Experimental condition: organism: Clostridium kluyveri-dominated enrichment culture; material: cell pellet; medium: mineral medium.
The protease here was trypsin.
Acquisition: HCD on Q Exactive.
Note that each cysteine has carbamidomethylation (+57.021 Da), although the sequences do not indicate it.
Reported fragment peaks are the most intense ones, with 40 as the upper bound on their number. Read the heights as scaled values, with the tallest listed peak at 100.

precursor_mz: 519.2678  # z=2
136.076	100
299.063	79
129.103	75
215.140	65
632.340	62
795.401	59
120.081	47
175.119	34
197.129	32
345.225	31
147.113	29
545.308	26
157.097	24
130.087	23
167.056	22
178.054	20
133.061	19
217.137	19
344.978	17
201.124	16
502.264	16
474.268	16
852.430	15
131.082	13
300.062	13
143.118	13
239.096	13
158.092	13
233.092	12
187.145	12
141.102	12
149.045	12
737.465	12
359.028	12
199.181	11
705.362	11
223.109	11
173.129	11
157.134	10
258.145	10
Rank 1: EIYSAEGLR
Conf.: 99%
Modified residues: none
Elemental formula: C45H72N12O16
Mass error: +2.0 ppm
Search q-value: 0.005
Measured neutral mass: 1036.521 Da
Order taken from the database: E1-I2, G7-L8
Matched peaks:
- imm Y, 136.08
- y1-NH3, 158.09
- y1, 175.12
- a2, 215.14
- y3, 345.23
- y4, 474.27
- y5, 545.31
- y6, 632.34
- y7, 795.40